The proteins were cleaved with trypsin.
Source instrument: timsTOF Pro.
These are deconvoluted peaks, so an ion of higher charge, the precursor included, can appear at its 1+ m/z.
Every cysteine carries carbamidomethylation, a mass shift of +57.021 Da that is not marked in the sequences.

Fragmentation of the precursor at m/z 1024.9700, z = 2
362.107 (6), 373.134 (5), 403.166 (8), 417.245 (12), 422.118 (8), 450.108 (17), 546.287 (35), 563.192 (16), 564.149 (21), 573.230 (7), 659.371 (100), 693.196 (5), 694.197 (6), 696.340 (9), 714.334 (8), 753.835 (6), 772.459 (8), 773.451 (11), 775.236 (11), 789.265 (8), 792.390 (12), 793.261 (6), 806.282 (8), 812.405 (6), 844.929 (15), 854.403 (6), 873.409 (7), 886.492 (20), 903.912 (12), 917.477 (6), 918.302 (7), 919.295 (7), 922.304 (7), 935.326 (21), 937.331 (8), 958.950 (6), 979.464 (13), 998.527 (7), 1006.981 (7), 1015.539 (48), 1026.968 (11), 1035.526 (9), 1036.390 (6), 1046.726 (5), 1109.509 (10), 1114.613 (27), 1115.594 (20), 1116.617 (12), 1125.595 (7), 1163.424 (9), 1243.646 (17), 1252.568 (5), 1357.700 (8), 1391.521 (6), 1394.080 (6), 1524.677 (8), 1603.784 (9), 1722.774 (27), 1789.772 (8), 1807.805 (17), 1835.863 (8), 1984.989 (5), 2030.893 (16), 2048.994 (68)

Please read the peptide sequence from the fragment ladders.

For precursor m/z 1024.9700 and charge 2+: neutral mass 2047.925 Da.

Reading the y ions from the C-terminus, with water plus a proton (19.018) as the start:
y(n) 417.245: +398.227 = residues not identified by this step
y(n) 546.287: +129.042 = E
y(n) 659.371: +113.084 = L/I
y(n) 772.459: +113.088 = L/I
y(n) 886.492: +114.033 = N
y(n) 1015.539: +129.047 = E
y(n) 1114.613: +99.074 = V
y(n) 1243.646: +129.033 = E
y(n) 1357.700: +114.054 = N
Final y -> MH+: 691.23 = residues not identified by this step

Here is the b series, read from the N-terminus and starting from a proton (1.007):
b(n) 403.166: +402.159 = residues not identified by this step
b(n) 563.192: +160.026 = C(+57.02)
b(n) 806.282: +243.090 = possibly D + Q, or E + N, or G + W (order not shown)
b(n) 935.326: +129.044 = E
b(n) 1163.424: +228.098 = possibly D + L/I, or E + V, or M + P, or N + N (order not shown)

Across the two ladders, b 563.192 to the complement of y 1357.700: 129.05 = E

What the steps support is {402.159}CENEVENLLE{398.227}; they leave the rest open. L is written for L/I.

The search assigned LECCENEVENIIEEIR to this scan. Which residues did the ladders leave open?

The gap of 402.159 is LEC(cam), calculated 402.157.
The gap of 398.227 is EIR, calculated 398.228.
Total: 2047.919 Da calculated, 2047.925 Da from the precursor.

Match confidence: 99%
Fragment annotation: 373.134 [internal ENE]; 403.166 [b3]; 417.245 [y3]; 450.108 [internal ECC]; 546.287 [y4]; 563.192 [b4]; 564.149 [internal CCEN]; 659.371 [y5]; 772.459 [y6]; 789.265 [b6-NH3]; 806.282 [b6]; 886.492 [y7]; 903.912 [y14²⁺]; 918.302 [b7-NH3]; 935.326 [b7]; 998.527 [y8-NH3]; 1015.539 [y8]; 1114.613 [y9]; 1163.424 [b9]; 1243.646 [y10]; 1357.700 [y11]; 1789.772 [y14-NH3]